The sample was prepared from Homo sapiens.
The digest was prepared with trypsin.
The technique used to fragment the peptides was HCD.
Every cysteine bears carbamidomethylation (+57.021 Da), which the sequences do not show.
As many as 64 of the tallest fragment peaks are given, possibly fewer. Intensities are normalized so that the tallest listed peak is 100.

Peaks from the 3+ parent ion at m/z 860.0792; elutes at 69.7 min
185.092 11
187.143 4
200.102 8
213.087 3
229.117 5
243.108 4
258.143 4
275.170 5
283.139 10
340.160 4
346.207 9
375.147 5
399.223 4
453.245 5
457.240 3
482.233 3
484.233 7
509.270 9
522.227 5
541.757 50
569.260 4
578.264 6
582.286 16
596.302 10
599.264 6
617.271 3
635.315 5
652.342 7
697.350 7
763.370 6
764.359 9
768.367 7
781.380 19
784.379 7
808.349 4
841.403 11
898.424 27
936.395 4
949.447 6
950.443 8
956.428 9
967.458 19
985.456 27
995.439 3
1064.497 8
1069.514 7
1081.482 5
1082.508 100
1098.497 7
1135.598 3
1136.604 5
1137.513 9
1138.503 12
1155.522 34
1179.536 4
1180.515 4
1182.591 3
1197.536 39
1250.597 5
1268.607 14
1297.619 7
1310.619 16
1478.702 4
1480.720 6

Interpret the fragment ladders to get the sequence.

The 3+ precursor at m/z 860.0792 corresponds to a neutral mass of 2577.216 Da.

The y ions, taken from the C-terminus, build up from water plus a proton (19.018):
y2 275.170: +256.152 = a gap that could be K + Q
y3 346.207: +71.037 = A
y4 509.270: +163.063 = Y
y5 596.302: +87.032 = S
y6 697.350: +101.048 = T
y7 784.379: +87.029 = S
y8 841.403: +57.024 = G
y9 898.424: +57.021 = G
y10 985.456: +87.032 = S
y11 1082.508: +97.052 = P
y12 1197.536: +115.028 = possibly D
y13 1310.619: +113.083 = L/I
y15 1480.720: +170.101 = a gap that could be A + V, or G + L/I
Mass difference, last y ion to MH+: 1097.50 = a gap, not read here

Take a proton (1.007) as the start and read the b series from the N-terminus:
b2 200.102: +199.095 = a gap that could be A + Q
b? 482.233: +282.131 = a gap, not read here
b? 652.342: +170.109 = a gap that could be A + V, or G + L/I
b? 781.380: +129.038 = E
b? 967.458: +186.078 = W
b? 1098.497: +131.039 = M
b? 1155.522: +57.025 = G
b? 1268.607: +113.085 = L/I

That gives {199.095}{282.131}{170.109}EWMGLL{115.028}PSGGSTSYA{256.152}; these steps do not settle the rest. L = Leu or Ile.

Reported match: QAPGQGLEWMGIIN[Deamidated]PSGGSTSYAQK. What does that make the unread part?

The gap of 199.095 is QA, calculated 199.096.
The gap of 282.131 is PGQ, calculated 282.133.
The gap of 170.109 is GL, calculated 170.106.
The gap of 115.028 is N[Deamidated], calculated 115.027.
The gap of 256.152 is QK, calculated 256.154.
Total: 2577.217 Da calculated, 2577.216 Da from the precursor.

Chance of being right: 99%
Fragment annotation:
y2 +QK 275.170
y3 +A 346.207
y4 +Y 509.270
y5 +S 596.302
y6 +T 697.350
y7 +S 784.379
y8 +G 841.403
y9 +G 898.424
y10 +S 985.456
y11 +P 1082.508
y11²⁺ 541.757
y12 +N[Deamidated] 1197.536
y13 +I 1310.619
y15 +GI 1480.720
b2 +QA 200.102
b5 +PGQ 482.233
b7 +GL 652.342
b8 +E 781.380
b9 +W 967.458
b10 +M 1098.497
b11 +G 1155.522
b12 +I 1268.607
y2-NH3 258.143
y11-H2O 1064.497
y12-NH3 1180.515
b6-NH3 522.227
b7-NH3 635.315
b8-H2O 763.370
b8-NH3 764.359
b9-H2O 949.447
b10-NH3 1081.482
b11-H2O 1137.513
b11-NH3 1138.503
b12-H2O 1250.597
b14-H2O 1478.702
PS internal 185.092
N[Deamidated]P internal 213.087
IN[Deamidated] internal 229.117
GQG internal 243.108
PGQ internal 283.139
PGQG internal 340.160
WMG internal 375.147
GIIN[Deamidated] internal 399.223
PGQGL internal 453.245
PGQGLE internal 582.286